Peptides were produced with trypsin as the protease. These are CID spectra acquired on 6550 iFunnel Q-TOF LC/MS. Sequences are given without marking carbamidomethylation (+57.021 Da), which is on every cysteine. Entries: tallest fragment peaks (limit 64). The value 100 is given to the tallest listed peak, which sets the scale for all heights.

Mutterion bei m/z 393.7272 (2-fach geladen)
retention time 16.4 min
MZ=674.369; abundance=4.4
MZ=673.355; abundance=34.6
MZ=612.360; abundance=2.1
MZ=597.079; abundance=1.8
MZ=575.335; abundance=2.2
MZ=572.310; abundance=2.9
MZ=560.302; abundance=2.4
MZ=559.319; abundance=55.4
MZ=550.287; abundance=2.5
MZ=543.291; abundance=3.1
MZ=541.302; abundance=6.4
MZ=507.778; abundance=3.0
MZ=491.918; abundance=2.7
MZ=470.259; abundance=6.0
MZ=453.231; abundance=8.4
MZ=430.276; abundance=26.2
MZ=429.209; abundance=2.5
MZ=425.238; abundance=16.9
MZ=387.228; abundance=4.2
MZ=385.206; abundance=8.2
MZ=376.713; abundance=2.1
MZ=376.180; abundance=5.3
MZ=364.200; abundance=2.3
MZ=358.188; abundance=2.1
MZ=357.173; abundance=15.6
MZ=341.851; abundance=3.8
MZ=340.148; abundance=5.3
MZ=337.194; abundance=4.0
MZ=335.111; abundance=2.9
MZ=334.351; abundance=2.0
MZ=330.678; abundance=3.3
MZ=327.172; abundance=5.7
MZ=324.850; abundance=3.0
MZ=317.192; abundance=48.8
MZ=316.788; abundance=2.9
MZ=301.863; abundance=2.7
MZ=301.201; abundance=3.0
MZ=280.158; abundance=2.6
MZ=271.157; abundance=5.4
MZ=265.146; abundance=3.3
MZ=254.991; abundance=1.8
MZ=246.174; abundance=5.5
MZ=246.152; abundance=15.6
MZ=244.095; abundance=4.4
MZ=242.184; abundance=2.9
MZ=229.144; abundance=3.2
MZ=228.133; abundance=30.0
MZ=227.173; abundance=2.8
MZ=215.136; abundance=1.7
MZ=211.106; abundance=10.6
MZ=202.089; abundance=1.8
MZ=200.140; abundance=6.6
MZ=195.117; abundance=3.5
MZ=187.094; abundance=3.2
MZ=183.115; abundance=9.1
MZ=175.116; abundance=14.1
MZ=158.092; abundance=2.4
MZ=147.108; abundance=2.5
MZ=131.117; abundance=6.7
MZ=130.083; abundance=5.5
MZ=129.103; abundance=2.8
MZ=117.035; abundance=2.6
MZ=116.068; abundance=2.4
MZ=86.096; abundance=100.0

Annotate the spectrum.
175.12  y1 +R
246.15  y2 +A
317.19  y3 +A
430.28  y4 +I
559.32  y5 +E
280.16  y5^2
673.36  y6 +N
228.13  b2 +LN
357.17  b3 +E
470.26  b4 +I
541.30  b5 +A
158.09  y1-NH3
271.16  y5-H2O^2
211.11  b2-NH3
340.15  b3-NH3
453.23  b4-NH3
200.14  a2
385.21  precursor-NH3^2
86.10  Imm-L/I

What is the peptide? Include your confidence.
LNEIAAR
Conf.: very strong, 99%
Other possibilities: n/a

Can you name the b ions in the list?
b2, b3, b4 and b5.

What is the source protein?
NADP-dependent oxidoreductase domain-containing protein (L484_022319, W9QJ44, Morus notabilis), residues 254 to 260; it is shared, with other genes numbering 2.

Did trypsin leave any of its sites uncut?
None present.

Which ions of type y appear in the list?
y1, y2, y3, y4, y5 and y6.